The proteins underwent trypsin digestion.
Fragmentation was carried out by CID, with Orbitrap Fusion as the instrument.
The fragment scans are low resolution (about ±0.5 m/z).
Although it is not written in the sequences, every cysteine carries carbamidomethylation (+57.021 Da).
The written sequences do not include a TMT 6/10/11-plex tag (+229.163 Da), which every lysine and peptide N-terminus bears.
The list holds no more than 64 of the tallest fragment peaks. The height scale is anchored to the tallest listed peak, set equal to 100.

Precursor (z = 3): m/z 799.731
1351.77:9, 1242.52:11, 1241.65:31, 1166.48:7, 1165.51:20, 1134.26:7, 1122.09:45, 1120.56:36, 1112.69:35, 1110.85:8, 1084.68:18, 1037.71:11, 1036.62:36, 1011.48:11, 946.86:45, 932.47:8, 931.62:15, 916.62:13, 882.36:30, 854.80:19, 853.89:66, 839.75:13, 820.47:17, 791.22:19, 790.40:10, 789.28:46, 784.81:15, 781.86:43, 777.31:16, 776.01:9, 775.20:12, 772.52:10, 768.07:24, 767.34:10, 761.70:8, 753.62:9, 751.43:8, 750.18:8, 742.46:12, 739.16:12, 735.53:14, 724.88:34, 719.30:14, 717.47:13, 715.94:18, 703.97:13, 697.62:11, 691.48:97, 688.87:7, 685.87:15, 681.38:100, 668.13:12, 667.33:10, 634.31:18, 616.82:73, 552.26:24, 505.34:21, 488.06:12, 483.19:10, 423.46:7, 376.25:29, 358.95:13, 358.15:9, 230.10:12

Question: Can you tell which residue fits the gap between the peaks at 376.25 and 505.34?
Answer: The observed gap, 129.09, agrees with the residue mass of glutamate (E), 129.04.

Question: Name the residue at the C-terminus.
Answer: Lysine (K).

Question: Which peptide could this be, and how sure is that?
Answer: KEEEEEESEEGEEK
ID confidence: 99%

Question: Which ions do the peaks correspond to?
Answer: b2^2 = 358.95; y1 = 376.25; b3^2 = 423.46; b4^2 = 488.06; y2 = 505.34; b5^2 = 552.26; b6^2 = 616.82; y3 = 634.31; b7^2 = 681.38; y4 = 691.48; b8-H2O^2 = 715.94; b8^2 = 724.88; y11^2 = 777.31; b9^2 = 789.28; y5 = 820.47; b10^2 = 853.89; b11^2 = 882.36; b12^2 = 946.86; b13^2 = 1011.48; y7 = 1036.62; y7 M+1 = 1037.71; y8 = 1165.51; y8 M+1 = 1166.48

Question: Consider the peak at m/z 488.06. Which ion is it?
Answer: The peak at m/z 488.06 is b4^2: the first 4 residues (KEEE), charge 2+.